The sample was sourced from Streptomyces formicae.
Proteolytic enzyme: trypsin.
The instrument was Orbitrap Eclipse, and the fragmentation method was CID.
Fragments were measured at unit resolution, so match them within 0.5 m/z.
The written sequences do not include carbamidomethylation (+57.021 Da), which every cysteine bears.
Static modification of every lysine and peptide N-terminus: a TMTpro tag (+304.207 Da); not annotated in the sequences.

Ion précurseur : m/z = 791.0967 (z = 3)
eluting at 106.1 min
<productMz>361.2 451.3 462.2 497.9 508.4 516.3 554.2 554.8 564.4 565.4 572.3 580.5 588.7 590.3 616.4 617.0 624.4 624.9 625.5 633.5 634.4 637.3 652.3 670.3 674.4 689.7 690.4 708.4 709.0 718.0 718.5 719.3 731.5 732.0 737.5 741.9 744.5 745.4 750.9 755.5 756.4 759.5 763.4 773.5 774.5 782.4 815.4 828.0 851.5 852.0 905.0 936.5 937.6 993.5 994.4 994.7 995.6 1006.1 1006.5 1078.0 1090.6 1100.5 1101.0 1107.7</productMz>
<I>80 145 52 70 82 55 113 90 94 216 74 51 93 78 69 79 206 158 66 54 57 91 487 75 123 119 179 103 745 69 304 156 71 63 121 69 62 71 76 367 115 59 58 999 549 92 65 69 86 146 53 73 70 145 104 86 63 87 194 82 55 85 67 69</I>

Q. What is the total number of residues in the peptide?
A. Its length is 18 residues.

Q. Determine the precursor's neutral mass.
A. First m/z − 1.00728, then × 3: 2370.268 Da.

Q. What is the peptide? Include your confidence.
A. VFETNVISALGFAQQTWR
Probability correct: 99%

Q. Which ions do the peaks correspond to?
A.
361.2	y(2)
462.2	y(3)
590.3	y(4)
936.5	y(7)
993.5	y(8)
1107.7	b(7)
1006.5	b(16)(2+)
572.3	y(4)-18
763.4	b(4)-18
652.3	a(3)
689.7	y(12)(2+) or b(10)(2+)
718.5	y(5) or b(11)(2+)
994.4	y(8) isotope